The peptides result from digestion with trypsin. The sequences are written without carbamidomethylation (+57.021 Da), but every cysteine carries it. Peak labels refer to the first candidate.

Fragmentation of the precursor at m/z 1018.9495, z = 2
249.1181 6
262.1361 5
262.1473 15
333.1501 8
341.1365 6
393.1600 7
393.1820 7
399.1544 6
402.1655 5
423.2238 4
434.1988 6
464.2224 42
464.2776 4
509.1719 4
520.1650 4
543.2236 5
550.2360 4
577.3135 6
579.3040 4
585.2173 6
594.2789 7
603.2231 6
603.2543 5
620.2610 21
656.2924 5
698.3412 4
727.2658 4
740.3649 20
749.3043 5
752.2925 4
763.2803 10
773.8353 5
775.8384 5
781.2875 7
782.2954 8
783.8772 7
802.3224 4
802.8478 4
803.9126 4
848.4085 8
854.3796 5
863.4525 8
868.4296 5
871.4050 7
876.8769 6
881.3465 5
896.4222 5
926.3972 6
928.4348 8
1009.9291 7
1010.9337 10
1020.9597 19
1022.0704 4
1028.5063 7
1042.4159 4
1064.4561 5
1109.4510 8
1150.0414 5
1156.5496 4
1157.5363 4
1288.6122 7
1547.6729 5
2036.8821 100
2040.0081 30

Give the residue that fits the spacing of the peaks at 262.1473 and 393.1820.
The distance between the peaks is 131.0347, which fits the residue mass of methionine (M), 131.0405.

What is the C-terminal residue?
R (arginine).

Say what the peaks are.
262.1473 y2 | 393.1820 y3 | 464.2224 y4 | 577.3135 y5 | 740.3649 y6 | 871.4050 y7 | 928.4348 y8 | 1156.5496 y10 | 773.8353 y13^2+ | 926.3972 y16^2+ | 333.1501 b3 | 434.1988 b4 | 620.2610 b6 | 881.3465 b8 | 1109.4510 b10 | 854.3796 y7-17 | 603.2231 b6-17 | 763.2803 b7-17 | 1009.9291 parent-18^2+ | 520.1650 int ECTE

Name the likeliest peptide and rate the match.
ANFTGECTEVGMYLAMSR
Reliability: very strong, 99%

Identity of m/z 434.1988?
What appears at m/z 434.1988 is b4, namely the first 4 residues (ANFT), charge 1+.

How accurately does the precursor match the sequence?
The calculated m/z equals 1018.9474; accordingly, the error equals +2.1 ppm.